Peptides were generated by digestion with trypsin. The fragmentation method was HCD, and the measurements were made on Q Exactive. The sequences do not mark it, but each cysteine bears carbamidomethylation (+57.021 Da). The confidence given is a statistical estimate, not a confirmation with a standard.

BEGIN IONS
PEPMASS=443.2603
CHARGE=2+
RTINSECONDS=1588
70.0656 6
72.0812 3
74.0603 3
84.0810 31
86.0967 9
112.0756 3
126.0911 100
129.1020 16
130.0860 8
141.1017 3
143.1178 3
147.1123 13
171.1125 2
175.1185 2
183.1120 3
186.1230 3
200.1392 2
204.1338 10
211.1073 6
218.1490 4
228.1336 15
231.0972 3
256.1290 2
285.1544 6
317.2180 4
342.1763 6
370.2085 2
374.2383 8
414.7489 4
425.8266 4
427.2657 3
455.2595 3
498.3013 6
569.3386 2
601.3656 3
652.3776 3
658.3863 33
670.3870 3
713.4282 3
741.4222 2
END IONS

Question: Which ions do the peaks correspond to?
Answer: y1 +K = 147.1123, y2 +G = 204.1338, y4 +IG = 374.2383, y6 +NI = 601.3656, y7 +G = 658.3863, b2 +LN = 228.1336, b3 +G = 285.1544, y1-H2O = 129.1020, y1-NH3 = 130.0860, y2-H2O = 186.1230, b2-NH3 = 211.1073, a2 = 200.1392, imm K-NH3 = 84.0810, imm L/I = 86.0967

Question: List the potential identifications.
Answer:
- LNGNIIGGK	98%

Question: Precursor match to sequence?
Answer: theoretical_mz=443.2613; error=-2.2 ppm.

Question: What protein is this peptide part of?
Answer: Pre-rRNA-processing protein ESF2 (ESF2, P53743), residues 187 to 195.